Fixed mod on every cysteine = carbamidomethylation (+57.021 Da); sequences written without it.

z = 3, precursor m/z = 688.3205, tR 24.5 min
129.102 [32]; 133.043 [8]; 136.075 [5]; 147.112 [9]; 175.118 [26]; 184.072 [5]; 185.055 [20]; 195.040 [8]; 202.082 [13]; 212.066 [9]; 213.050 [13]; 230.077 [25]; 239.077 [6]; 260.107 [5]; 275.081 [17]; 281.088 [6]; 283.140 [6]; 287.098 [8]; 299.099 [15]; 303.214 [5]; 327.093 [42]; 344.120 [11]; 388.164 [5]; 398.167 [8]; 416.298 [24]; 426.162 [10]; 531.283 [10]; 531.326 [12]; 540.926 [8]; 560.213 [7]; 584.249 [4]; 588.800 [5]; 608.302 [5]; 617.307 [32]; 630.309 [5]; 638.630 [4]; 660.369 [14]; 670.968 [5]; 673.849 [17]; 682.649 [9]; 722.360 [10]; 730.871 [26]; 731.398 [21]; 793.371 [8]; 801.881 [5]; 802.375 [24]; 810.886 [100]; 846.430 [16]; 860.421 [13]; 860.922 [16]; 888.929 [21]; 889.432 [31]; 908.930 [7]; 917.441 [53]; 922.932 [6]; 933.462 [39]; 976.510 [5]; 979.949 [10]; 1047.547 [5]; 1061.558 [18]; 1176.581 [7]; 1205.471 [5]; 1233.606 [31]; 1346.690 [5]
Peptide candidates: {"DNGGVCNLGDKSDAEDIKR": "99%"}
PTMs: only the fixed ones
Mass error: +0.5 ppm
Backbone bonds with an ion: 17 of 18
Neutral mass: 2061.940 Da
Order not shown by the fragments: D1-N2
Peak identities: {"175.118": "y1", "303.214": "y2", "416.298": "y3", "531.326": "y4", "660.369": "y5", "731.398": "y6", "846.430": "y7", "933.462": "y8", "1061.558": "y9", "531.283": "y9++", "1176.581": "y10", "588.800": "y10++", "1233.606": "y11", "617.307": "y11++", "1346.690": "y12", "673.849": "y12++", "730.871": "y13++", "810.886": "y14++", "860.421": "y15++", "888.929": "y16++", "917.441": "y17++", "230.077": "b2", "287.098": "b3", "344.120": "b4", "608.302": "y11-H2O++", "722.360": "y13-NH3++", "801.881": "y14-H2O++", "802.375": "y14-NH3++", "908.930": "y17-NH3++", "212.066": "b2-H2O", "213.050": "b2-NH3", "327.093": "b4-NH3", "426.162": "b5-NH3", "202.082": "a2", "682.649": "prec-NH3+++", "260.107": "internal-VC", "275.081": "internal-CN", "388.164": "internal-CNL", "133.043": "C(cam) immonium", "860.922": "y15++ isotope", "889.432": "y16++ isotope"}

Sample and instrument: The sample originates from Prevotella intermedia ATCC 25611 = DSM 20706. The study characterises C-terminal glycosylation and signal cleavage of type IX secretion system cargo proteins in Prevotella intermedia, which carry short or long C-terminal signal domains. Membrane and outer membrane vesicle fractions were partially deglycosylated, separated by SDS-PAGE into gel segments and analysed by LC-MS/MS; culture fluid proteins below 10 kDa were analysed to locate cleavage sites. Experimental condition: strain: ATCC 25611; medium: brain-heart infusion and tryptic soy broth with hemin, vitamin K and cysteine; time: 24 h growth. Proteolytic enzyme: trypsin. Acquisition was done on Orbitrap Fusion Lumos.